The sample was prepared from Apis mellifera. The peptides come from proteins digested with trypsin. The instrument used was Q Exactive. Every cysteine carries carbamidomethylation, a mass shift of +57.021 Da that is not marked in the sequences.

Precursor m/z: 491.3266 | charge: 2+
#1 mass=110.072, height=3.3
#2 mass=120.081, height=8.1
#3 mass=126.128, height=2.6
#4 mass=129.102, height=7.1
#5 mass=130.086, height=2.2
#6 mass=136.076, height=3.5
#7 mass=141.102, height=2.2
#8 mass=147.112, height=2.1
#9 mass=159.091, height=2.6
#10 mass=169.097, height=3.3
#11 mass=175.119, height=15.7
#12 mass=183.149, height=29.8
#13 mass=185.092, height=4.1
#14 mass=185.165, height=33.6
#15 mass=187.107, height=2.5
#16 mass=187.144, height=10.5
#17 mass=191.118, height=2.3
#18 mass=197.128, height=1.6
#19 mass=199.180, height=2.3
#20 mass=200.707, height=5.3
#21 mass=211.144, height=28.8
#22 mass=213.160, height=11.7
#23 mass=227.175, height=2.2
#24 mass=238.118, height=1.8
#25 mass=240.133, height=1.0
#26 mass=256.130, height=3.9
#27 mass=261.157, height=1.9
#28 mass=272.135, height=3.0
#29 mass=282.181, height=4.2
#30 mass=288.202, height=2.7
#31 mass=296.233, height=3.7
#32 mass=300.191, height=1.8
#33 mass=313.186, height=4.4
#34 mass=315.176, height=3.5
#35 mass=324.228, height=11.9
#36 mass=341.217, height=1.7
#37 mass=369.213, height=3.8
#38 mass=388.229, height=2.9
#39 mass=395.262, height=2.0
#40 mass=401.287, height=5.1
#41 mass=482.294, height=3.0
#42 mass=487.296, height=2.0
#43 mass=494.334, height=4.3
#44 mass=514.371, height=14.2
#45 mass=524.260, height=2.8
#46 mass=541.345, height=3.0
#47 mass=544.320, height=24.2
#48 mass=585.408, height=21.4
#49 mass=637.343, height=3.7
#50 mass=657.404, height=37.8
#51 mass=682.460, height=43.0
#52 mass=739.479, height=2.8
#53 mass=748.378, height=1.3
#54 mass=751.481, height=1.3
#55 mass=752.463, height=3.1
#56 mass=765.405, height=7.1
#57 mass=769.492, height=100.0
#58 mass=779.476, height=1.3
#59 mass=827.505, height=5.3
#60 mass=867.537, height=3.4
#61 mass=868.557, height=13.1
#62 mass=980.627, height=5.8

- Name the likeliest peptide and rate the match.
  IVSPALILR
Match probability: 0.99

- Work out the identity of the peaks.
    141.102 internal PA-CO
  169.097 internal PA
  175.119 y1+
  185.092 internal SP
  185.165 a2+
  187.107 internal VS
  199.180 internal LI-CO
  213.160 b2+
  227.175 internal LI
  238.118 internal SPA-H2O
  256.130 internal SPA
  282.181 b3-H2O+
  288.202 y2+
  300.191 b3+
  369.213 internal SPAL
  395.262 internal PALI
  401.287 y3+
  514.371 y4+
  585.408 y5+
  682.460 y6+
  751.481 y7-H2O+
  752.463 y7-NH3+
  769.492 y7+
  868.557 y8+

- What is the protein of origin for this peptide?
  Cullin-associated NEDD8-dissociated protein 1 isoform X1 (409918, A0A7M7R447), residues 375 to 383; it is shared, with other genes numbering 1.

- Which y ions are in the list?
  y1, y2, y3, y4, y5, y6, y7 and y8.

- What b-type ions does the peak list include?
  b2 and b3.

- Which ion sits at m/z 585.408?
  m/z 585.408 is y5+: the last 5 residues (ALILR), charge 1+.